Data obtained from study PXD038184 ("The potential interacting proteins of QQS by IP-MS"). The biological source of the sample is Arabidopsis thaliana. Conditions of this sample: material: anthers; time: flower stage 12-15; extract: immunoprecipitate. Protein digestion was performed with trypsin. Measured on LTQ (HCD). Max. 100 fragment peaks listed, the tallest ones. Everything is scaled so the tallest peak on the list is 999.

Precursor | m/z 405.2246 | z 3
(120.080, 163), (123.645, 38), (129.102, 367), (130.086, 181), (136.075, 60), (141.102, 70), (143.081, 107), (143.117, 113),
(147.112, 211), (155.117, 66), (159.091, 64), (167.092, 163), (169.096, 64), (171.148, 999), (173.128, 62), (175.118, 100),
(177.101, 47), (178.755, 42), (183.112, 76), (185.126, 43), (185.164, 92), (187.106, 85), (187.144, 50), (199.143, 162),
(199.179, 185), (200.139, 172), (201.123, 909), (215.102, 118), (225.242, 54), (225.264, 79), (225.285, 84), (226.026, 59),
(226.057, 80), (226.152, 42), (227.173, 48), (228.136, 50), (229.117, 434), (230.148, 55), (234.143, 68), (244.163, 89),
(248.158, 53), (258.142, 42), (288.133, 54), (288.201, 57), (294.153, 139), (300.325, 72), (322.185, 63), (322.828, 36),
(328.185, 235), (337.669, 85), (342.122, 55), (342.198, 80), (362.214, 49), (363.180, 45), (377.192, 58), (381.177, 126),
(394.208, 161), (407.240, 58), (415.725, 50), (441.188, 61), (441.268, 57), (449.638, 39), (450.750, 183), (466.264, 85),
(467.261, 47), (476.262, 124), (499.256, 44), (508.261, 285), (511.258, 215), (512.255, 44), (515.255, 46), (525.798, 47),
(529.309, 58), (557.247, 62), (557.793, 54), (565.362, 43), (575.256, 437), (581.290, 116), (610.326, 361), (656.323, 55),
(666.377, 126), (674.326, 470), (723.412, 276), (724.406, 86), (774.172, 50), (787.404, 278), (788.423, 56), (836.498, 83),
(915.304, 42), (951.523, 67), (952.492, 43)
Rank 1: VVDLIVH[Carbamidomethyl]M[Oxidation]SK
Match confidence: strong
Molecular formula: C53H92N14O16S
Calculated monoisotopic mass: 1212.6536 Da
Mass error: -1.4 ppm
Backbone bonds with an ion: 9 of 9
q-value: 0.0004
Observed mass: 1212.652 Da
Stretches of unproven order: none
Annotated peaks: [(171.148, "a2"), (674.326, "y5"), (575.256, "y4"), (129.102, "y1-H2O"), (610.326, "y5-CH4SO"), (508.261, "y8^2+"), (787.404, "y6"), (723.412, "y6-CH4SO"), (328.185, "int. VDL"), (511.258, "y4-CH4SO"), (147.112, "y1"), (450.750, "y7^2+"), (130.086, "y1-NH3"), (199.143, "b2"), (394.208, "y6^2+"), (381.177, "y3"), (476.262, "y8-CH4SO^2+"), (337.669, "y5^2+"), (836.498, "y7-CH4SO"), (342.198, "int. DLI"), (234.143, "y2"), (951.523, "y8-CH4SO"), (557.247, "y4-H2O"), (441.188, "int. VH[Carbamidomethyl]M[Oxidation]"), (407.240, "int. IVH[Carbamidomethyl]"), (441.268, "int. VDLI"), (656.323, "y5-H2O"), (288.133, "y4^2+"), (557.793, "y9^2+"), (525.798, "y9-CH4SO^2+"), (499.256, "y8-H2O^2+")]